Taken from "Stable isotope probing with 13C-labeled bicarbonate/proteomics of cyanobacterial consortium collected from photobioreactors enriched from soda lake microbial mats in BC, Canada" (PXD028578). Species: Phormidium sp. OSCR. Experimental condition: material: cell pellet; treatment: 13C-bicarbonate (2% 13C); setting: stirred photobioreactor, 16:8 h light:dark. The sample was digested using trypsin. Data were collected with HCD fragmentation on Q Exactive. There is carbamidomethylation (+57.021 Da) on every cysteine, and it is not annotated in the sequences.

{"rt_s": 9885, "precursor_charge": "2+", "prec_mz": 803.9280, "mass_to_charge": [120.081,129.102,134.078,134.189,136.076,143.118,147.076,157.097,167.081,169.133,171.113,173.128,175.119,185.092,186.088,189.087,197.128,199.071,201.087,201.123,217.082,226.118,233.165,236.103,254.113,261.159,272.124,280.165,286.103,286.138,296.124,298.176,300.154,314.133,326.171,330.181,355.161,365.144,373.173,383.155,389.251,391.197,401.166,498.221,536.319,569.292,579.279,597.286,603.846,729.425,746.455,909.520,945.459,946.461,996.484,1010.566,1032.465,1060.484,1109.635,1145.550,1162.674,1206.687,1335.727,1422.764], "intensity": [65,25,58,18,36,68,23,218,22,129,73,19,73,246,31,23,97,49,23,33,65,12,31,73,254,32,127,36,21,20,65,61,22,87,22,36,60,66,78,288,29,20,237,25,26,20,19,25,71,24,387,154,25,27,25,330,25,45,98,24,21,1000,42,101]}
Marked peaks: 120.081 = imm. F, 136.076 = imm. Y, 157.097 = a_2, 167.081 = b_2-H2O, 169.133 = internal-PV-CO, 173.128 = internal-VT-CO, 175.119 = y_1, 185.092 = b_2, 189.087 = internal-SE-CO, 197.128 = internal-PV, 199.071 = internal-SE-H2O, 201.123 = internal-VT, 217.082 = internal-SE, 233.165 = internal-IF-CO, 254.113 = b_3-H2O, 261.159 = internal-IF, 272.124 = b_3, 280.165 = internal-PVT-H2O, 296.124 = internal-PSE-H2O, 298.176 = internal-PVT, 314.133 = internal-PSE, 326.171 = internal-EPV, 373.173 = a_4, 383.155 = b_4-H2O, 389.251 = y_3, 401.166 = b_4, 498.221 = b_5, 536.319 = y_4, 569.292 = a_6, 579.279 = b_6-H2O, 597.286 = b_6, 603.846 = y_10++, 729.425 = y_6-NH3, 746.455 = y_6, 909.520 = y_7, 1010.566 = y_8, 1109.635 = y_9, 1206.687 = y_10, 1335.727 = y_11, 1422.764 = y_12
Putative peptide: SPSEPVTYPIFTIR
Posterior probability: 99%
PTMs: none
Formula: C75H115N17O22
Error: +0.7 ppm
Explained intensity: 85%
Cleavages seen: 10 of 13
Measured neutral mass: 1605.841 Da
Stretches of unproven order: S1-P2, P9-I10, T12-I13